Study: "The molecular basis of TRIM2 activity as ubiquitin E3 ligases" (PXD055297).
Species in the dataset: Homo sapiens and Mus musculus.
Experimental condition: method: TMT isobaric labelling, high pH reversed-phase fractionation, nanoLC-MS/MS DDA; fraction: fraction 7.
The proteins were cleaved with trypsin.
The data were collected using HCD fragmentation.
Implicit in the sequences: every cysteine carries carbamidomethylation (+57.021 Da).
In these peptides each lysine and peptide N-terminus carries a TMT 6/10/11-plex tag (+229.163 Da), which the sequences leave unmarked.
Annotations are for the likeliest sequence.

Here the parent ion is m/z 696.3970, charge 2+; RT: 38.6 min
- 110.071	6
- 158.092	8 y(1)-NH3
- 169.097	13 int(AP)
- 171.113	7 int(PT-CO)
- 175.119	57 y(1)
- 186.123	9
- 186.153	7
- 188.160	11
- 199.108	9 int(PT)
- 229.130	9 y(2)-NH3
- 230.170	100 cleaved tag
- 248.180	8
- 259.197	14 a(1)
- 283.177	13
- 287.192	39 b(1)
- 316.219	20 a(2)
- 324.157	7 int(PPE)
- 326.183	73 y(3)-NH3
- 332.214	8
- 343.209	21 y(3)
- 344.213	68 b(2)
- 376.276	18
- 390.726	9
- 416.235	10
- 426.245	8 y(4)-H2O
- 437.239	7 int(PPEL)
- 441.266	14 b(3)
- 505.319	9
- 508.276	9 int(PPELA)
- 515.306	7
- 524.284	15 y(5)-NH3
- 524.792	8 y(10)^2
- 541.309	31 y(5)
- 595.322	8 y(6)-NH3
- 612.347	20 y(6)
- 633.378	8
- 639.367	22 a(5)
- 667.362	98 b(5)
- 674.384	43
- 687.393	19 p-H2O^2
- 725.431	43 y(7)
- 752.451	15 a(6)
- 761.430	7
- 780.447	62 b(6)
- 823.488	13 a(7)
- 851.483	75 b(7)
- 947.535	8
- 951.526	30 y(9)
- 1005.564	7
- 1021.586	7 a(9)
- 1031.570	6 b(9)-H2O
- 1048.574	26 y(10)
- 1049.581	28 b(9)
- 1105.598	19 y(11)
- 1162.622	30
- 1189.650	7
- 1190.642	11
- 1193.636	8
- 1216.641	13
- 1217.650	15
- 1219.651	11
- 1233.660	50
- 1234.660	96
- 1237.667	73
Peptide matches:
1) GGPPELAPTPAR (confidence 0.99)
PTMs: only the fixed ones; Formula: C59[13C]4H103N16[15N]O18; Monoisotopic mass: 1390.7772 Da; Precursor mass error: +1.6 ppm; Intensity explained: 67%; From protein: Protein sprouty homolog 4 (Spry4, Q9WTP2); Organism: Mus musculus; Neutral mass: 1390.779 Da; Residues whose order the peaks leave open: P4-E5, P8-T9, P10-A11